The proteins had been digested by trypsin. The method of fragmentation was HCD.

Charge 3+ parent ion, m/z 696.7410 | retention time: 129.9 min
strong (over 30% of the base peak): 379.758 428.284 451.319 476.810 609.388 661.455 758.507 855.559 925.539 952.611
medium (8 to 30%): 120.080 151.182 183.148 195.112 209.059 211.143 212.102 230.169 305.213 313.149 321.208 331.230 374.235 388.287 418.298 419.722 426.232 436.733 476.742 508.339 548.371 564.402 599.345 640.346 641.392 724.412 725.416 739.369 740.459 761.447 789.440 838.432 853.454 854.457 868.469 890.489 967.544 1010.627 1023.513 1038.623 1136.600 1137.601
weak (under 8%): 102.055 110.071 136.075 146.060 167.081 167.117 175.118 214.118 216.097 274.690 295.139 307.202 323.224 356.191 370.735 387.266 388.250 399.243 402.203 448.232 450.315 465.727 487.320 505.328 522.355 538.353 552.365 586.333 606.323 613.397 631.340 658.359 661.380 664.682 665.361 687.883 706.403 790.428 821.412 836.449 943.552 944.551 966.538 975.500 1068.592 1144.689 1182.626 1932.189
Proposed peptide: (tmtpro)-S(ph)GPIVGGALPPPPIK(tmtpro)
Est. probability: 0.98
Calculated monoisotopic mass: 2087.2041 Da
Precursor mass error: -1.4 ppm
Matched intensity: 50%
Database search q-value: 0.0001
Stretches of unproven order: S1-I4, G6-A8
Peak annotations: PP-CO internal 167.12; PI-CO internal 183.15; PP internal 195.11; PI internal 211.14; VGG internal 214.12; cleaved tag 305.21; y(3)^2 331.23; y(4)^2 379.76; y(5)^2 428.28; y(1) 451.32; y(6)^2 476.81; y(2) 564.40; b(4)-H3PO4 641.39; y(3) 661.46; b(4) 739.37; b(5)-H3PO4 740.46; y(4) 758.51; b(5) 838.43; y(5) 855.56; b(8)-H3PO4 925.54; y(6) 952.61; b(8) 1023.51; b(9)-H3PO4 1038.62; b(9) 1136.60; b(9) isotope 1137.60